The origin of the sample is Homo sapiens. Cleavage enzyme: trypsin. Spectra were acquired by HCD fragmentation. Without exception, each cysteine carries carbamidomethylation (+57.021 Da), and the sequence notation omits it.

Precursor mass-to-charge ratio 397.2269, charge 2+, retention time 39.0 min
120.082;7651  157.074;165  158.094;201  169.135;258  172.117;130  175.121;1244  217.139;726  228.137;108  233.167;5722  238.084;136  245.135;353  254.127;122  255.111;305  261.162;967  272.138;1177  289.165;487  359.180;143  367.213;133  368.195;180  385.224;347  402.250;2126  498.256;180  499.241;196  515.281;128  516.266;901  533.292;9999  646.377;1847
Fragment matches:
120.082	imm. F
158.094	y1-NH3
175.121	y1
217.139	internal-LM-CO
228.137	internal-LN
233.167	a2
245.135	internal-LM
261.162	b2
272.138	y2-NH3
289.165	y2
359.180	internal-MLN
385.224	y3-NH3
402.250	y3
515.281	y4-H2O
516.266	y4-NH3
533.292	y4
646.377	y5
Top candidate: FLMLNR [0.99]
Mods: none; Elemental formula: C36H60N10O8S; Calculated monoisotopic mass: 792.4316 Da; Matched intensity: 95%; Backbone bonds with an ion: 5 of 5; Taxon: Homo sapiens; Observed mass: 792.439 Da; Order not fixed by the main ion series: none